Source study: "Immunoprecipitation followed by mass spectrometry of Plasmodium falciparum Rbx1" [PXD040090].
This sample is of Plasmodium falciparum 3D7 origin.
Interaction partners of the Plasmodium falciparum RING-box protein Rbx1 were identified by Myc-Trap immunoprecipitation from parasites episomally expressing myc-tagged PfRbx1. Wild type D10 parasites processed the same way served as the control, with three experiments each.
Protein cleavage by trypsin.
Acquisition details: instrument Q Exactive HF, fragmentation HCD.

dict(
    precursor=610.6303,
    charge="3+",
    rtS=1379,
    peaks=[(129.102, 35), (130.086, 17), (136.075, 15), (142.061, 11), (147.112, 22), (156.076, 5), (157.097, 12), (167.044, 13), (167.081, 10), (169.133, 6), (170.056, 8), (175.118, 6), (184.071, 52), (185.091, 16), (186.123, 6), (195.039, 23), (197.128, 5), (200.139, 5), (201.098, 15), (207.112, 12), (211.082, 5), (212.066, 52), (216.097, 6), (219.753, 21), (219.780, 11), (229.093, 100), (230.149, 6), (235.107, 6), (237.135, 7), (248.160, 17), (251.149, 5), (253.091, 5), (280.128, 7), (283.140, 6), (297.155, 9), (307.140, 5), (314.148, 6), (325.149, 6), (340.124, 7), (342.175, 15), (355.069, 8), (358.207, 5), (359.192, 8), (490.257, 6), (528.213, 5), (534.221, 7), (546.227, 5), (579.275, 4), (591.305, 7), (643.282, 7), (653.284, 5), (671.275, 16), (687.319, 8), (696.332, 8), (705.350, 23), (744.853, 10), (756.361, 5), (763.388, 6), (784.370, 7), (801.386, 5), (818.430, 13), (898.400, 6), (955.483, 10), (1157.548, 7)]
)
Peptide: NNIPSFSDHINTNQTK (prob. 0.99)
Modifications: none; Chemical formula: C77H120N24O28; Calculated mass: 1828.8704 Da; Matched intensity: 64%; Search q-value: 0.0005; Source protein: Coatomer alpha subunit, putative (PF3D7_0606700, C6KSR5); Location: 1037-1052; Precursor neutral mass: 1828.869 Da; Residues whose order the peaks leave open: S5-F6, S7-D8, N13-Q14
Peaks accounted for: y1-H2O (129.102); y1-NH3 (130.086); y1 (147.112); int(PS-CO) (157.097); int(PS-H2O) (167.081); int(PS) (185.091); a2 (201.098); int(SF-CO) (207.112); b2-H2O (211.082); b2-NH3 (212.066); int(NT) (216.097); b2 (229.093); y2-H2O (230.149); int(SF) (235.107); y2 (248.160); int(HI) (251.149); int(DH) (253.091); b3-NH3 (325.149); int(SDH) (340.124); b3 (342.175); y3-H2O (358.207); y3-NH3 (359.192); y4 (490.257); y10++ (579.275); y5 (591.305); int(PSFSDH) (671.275); y12-H2O++ (687.319); y12++ (696.332); y6 (705.350); y13++ (744.853); y14++ (801.386); y7 (818.430); y8 (955.483); y10 (1157.548)